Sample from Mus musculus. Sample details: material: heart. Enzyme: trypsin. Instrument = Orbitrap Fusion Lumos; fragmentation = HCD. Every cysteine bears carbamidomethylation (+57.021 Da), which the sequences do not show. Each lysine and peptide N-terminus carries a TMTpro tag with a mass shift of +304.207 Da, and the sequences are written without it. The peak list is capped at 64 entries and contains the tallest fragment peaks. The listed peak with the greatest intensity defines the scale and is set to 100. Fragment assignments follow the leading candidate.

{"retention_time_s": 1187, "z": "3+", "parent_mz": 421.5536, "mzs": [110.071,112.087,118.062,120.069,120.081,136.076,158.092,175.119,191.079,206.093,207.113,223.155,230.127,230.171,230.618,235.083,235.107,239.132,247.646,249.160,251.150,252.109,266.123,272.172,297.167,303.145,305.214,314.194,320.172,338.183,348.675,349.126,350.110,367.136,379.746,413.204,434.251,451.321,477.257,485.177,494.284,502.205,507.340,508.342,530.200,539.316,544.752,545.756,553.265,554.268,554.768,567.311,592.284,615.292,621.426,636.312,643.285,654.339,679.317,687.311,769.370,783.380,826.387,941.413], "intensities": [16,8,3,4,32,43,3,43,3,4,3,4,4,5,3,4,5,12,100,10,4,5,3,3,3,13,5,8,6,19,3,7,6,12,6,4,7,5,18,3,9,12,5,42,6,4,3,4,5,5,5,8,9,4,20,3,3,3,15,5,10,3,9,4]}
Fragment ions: 175.119 y(1), 494.284 y(3), 247.646 y(3)++, 348.675 y(5)++, 567.311 b(2), 654.339 b(3), 769.370 b(4), 158.092 y(1)-NH3, 314.194 y(2)-NH3, 477.257 y(3)-NH3, 239.132 y(3)-NH3++, 592.284 y(4)-NH3, 679.317 y(5)-NH3, 826.387 y(6)-NH3, 413.204 y(6)-H2O++, 539.316 a(2), 207.113 internal-FS-CO, 235.107 internal-FS, 320.172 internal-YR, 112.087 immonium R-NH3, 120.081 immonium F, 136.076 immonium Y, 305.214 cleaved tag
Assignment: DFSDYRR
Conf.: fair, 80%
Alternative assignments: something else - speculative, 20%
Neutral mass: 1261.639 Da